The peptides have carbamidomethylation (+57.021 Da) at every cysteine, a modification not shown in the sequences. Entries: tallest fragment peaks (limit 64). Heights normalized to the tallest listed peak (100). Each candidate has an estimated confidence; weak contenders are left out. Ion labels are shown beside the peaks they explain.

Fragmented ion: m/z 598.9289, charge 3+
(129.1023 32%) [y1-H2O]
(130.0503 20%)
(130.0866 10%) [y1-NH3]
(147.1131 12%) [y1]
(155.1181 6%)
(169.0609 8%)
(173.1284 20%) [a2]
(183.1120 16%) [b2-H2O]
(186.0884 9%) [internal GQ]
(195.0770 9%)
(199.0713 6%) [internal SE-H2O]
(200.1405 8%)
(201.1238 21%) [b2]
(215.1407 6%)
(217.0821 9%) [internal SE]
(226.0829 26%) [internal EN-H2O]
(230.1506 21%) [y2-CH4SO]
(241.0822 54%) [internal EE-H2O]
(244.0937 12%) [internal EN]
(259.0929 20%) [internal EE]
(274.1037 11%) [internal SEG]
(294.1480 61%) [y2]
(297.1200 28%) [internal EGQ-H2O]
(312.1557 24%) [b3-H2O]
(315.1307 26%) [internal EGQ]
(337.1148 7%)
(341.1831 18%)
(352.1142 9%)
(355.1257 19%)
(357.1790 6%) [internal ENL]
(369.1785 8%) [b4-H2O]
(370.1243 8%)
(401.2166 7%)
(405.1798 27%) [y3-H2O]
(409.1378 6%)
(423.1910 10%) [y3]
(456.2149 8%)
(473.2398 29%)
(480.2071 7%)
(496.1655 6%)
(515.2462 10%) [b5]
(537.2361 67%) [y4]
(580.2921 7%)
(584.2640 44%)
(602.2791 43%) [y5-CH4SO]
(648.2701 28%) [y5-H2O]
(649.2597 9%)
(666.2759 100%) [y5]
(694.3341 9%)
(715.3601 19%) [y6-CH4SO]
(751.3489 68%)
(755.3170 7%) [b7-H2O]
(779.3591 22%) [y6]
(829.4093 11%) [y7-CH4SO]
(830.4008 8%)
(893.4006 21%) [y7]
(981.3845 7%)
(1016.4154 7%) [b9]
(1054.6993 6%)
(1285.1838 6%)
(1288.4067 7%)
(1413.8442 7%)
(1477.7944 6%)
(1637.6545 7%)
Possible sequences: {"LSEGQEEENLENEM[+15.9949]K": 0.99}
Modifications: oxidation on M14
Precursor error: +1.3 ppm
Matched intensity: 68%
Bond coverage: 9 of 14
Order taken from the database: L1-S2, E3-Q5

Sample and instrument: Source species: Homo sapiens. Protease for the digest: trypsin. The fragmentation method was HCD.